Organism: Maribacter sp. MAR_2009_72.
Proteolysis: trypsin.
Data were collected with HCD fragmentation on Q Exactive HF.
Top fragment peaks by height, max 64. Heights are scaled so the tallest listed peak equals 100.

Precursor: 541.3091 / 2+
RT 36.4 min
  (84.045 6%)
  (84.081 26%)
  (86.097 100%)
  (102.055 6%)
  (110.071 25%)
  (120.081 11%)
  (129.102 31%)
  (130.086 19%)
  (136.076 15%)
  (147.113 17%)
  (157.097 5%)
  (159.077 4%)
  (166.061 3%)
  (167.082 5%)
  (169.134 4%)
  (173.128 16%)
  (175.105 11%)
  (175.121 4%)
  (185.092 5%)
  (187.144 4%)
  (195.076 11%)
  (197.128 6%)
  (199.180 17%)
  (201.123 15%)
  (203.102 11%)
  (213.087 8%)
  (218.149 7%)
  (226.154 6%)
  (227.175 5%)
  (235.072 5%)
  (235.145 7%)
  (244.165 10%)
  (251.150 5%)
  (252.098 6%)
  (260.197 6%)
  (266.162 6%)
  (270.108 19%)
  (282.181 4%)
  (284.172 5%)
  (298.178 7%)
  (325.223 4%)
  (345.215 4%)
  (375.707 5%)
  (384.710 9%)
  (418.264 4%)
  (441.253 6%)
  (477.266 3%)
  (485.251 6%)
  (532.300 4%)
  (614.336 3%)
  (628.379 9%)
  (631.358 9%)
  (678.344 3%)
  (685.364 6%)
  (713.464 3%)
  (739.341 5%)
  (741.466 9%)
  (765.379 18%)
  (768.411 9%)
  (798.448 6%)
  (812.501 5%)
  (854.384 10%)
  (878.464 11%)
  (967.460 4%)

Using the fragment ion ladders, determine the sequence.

At charge 2+, a precursor m/z of 541.3091 gives a neutral mass of 1080.604 Da.

y series, read from the C-terminus, beginning at water plus a proton (19.018):
y1 147.113: +128.095 = K
y2 284.172: +137.059 = H
y 631.358: +347.186 = an unread stretch
y 768.411: +137.053 = H
What remains between the final y ion and the whole peptide (MH+)? 313.20 = an unread stretch

b ions: N-terminus first, starting mass one proton (1.007):
b2 201.123: +200.116 = a gap that fits L/I + S, or T + V (order open)
b 614.336: +413.213 = an unread stretch
b 685.364: +71.028 = A
b 798.448: +113.084 = L/I
How far from the last b ion to MH+ minus water? 265.15 = a gap that fits H + K (order open)

Joining the ladders at b 201.123 and y 768.411: 113.08 = L/I
Joining the ladders at b 614.336 and y 631.358: 163.08 = Y

From these steps alone: [200.116]LHYALHK. L stands for leucine or isoleucine, which have the same mass.

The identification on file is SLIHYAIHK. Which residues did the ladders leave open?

Gap 200.116 -> SL (200.116)
Calculated mass 1080.608 Da; observed 1080.604 Da.

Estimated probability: 99%
Fragment matches:
* 84.081 = imm. K-NH3
* 86.097 = imm. L/I
* 110.071 = imm. H
* 129.102 = y1-H2O
* 130.086 = y1-NH3
* 136.076 = imm. Y
* 147.113 = y1
* 173.128 = a2
* 199.180 = int(LI-CO)
* 201.123 = b2
* 227.175 = int(LI)
* 251.150 = int(IH)
* 266.162 = y2-H2O
* 284.172 = y2
* 384.710 = y6 2+
* 441.253 = y7 2+
* 485.251 = int(IHYA)
* 532.300 = prec-H2O 2+
* 614.336 = b5
* 631.358 = y5
* 685.364 = b6
* 768.411 = y6
* 798.448 = b7